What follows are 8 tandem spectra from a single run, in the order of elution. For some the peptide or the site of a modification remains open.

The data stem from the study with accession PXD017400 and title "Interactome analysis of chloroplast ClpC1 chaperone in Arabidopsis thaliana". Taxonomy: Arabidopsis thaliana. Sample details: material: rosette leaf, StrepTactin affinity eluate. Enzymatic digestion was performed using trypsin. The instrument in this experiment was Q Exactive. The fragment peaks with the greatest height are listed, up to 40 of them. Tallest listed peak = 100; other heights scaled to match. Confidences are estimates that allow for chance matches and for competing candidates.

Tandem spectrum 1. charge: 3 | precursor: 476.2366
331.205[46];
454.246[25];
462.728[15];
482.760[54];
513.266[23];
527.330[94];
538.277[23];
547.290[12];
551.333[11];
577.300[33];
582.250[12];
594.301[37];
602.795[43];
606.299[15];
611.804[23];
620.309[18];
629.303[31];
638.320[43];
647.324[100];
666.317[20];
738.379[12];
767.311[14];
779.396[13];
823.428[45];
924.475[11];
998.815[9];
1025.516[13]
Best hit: no peptide assigned
Precursor neutral mass: 1425.688 Da

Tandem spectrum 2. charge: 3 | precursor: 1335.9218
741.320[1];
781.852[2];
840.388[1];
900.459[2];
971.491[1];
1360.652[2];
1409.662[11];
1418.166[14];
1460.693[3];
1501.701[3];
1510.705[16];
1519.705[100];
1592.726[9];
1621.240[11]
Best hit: no confident match
Precursor neutral mass: 4004.744 Da

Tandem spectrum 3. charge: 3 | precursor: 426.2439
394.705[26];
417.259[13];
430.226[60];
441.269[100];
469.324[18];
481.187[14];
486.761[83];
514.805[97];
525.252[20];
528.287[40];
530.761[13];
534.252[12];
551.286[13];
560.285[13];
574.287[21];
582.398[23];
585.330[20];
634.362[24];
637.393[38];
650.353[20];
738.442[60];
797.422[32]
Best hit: unidentified
Precursor neutral mass: 1275.710 Da

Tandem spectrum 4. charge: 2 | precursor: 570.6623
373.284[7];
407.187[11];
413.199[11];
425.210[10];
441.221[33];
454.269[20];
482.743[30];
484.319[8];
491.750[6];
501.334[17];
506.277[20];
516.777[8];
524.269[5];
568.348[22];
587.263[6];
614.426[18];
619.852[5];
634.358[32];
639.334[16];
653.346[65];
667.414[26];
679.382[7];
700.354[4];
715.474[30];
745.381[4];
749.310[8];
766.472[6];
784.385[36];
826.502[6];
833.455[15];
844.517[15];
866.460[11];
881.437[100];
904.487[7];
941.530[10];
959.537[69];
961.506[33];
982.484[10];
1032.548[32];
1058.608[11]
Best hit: unknown
Precursor neutral mass: 1139.310 Da
A peptide near this m/z would explain some peaks: ASTPMFLMSR (2+), giving 506.277 y4, 653.346 y5, 784.385 y6, 881.437 y7, 982.484 y8

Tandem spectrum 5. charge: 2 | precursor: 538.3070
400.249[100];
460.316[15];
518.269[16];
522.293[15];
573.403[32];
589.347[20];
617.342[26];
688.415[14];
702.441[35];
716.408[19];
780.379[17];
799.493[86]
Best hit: EFPELLSIK
Probability correct: 0.90
Modified residues: none | Mass error: +3.1 ppm | Matched intensity: 68% | Protein's organism: Arabidopsis thaliana | Precursor neutral mass: 1074.599 Da
Ions assigned: 400.249 y7 2+, 460.316 y4, 573.403 y5, 702.441 y6, 799.493 y7
Likely also present: RPYTVVLFDEIEK (3+), giving 518.269 b4, 617.342 b5, 716.408 b6, 780.379 y6

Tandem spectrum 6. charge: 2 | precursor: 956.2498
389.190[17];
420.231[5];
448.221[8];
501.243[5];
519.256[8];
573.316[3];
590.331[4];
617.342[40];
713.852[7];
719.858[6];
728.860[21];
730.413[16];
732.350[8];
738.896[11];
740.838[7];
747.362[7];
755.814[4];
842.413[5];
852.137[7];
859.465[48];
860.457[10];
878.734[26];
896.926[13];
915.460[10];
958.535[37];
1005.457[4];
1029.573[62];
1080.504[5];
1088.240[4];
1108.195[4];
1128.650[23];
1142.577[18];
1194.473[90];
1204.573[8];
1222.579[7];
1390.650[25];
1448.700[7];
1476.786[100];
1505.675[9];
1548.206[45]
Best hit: unassigned
Precursor neutral mass: 1910.485 Da

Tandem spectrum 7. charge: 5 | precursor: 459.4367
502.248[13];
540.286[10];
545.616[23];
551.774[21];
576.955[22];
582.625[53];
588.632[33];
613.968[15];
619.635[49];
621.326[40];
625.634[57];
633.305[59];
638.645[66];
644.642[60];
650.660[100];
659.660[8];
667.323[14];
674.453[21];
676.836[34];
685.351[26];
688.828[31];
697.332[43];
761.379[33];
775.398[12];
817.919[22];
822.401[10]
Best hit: no confident match
Precursor neutral mass: 2292.147 Da

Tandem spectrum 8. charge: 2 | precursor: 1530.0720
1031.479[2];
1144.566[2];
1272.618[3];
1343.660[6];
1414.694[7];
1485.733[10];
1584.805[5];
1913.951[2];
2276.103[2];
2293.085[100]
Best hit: no reliable match
Precursor neutral mass: 3058.129 Da